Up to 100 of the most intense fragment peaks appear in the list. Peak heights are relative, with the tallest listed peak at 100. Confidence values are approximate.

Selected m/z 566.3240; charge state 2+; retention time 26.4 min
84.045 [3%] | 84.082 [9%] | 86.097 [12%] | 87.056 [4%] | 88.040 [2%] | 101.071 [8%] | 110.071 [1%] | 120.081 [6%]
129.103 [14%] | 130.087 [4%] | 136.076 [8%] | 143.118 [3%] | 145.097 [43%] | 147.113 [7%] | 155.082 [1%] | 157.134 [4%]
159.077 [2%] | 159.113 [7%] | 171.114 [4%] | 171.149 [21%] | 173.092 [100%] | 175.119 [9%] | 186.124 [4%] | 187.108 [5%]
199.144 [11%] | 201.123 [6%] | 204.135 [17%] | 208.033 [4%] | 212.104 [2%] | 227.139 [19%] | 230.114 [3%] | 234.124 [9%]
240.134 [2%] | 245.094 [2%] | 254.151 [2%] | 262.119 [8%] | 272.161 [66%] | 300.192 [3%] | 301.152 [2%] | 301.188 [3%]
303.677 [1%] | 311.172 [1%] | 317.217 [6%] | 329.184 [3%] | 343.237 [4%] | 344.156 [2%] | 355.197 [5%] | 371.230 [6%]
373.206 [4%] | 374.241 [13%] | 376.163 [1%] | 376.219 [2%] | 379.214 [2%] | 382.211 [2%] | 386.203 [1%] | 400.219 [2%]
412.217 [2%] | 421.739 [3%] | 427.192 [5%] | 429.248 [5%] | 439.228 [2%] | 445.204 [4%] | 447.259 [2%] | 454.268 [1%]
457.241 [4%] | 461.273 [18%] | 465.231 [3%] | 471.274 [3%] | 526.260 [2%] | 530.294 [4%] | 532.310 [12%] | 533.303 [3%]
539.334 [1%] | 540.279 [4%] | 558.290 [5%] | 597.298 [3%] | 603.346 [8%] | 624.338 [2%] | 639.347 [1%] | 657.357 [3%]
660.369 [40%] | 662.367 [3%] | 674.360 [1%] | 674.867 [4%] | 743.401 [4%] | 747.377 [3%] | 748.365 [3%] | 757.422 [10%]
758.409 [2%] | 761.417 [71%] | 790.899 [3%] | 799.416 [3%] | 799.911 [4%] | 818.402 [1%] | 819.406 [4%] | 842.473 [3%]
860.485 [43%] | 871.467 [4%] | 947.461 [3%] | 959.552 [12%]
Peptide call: TAVVTGAASGIGK
Chance of being right: 0.99
Other possibilities: nothing close
Chemical formula: C48H86N14O17
Calculated monoisotopic mass: 1130.6295 Da
Error: +3.5 ppm
Bonds covered: 11 of 12
Matched peaks:
* 173.092 = b2
* 761.417 = y9
* 272.161 = b3
* 145.097 = a2
* 860.485 = y10
* 660.369 = y8
* 171.149 = int(VV-CO)
* 461.273 = y5
* 204.135 = y2
* 129.103 = y1-H2O
* 374.241 = y4
* 86.097 = Imm-L/I
* 959.552 = y11
* 532.310 = y6
* 199.144 = int(VV)
* 84.082 = Imm-K-NH3
* 603.346 = y7
* 147.113 = y1
* 201.123 = int(VT)
* 371.230 = b4
* 317.217 = y3
* 187.108 = y2-NH3
* 743.401 = y9-H2O
* 343.237 = a4
* 171.114 = int(AV)
* 186.124 = y2-H2O
* 130.087 = y1-NH3
* 471.274 = y11-H2O++
* 329.184 = int(VTGA)
* 842.473 = y10-H2O
* 143.118 = int(AV-CO)
* 300.192 = y3-NH3
* 230.114 = int(TGA)
* 421.739 = y10-H2O++
* 301.152 = int(TGAA)
* 159.077 = int(TG)
* 254.151 = b3-H2O
* 758.409 = b9
* 212.104 = int(TGA-H2O)
* 454.268 = b5-H2O
* 155.082 = b2-H2O

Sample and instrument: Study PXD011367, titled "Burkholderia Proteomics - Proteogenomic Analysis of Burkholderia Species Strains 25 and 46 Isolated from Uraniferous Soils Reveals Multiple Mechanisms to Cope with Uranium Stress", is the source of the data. Organism of origin: Burkholderia sp. H5.7(2011). The protease here was trypsin. Note that the instrument was Q Exactive.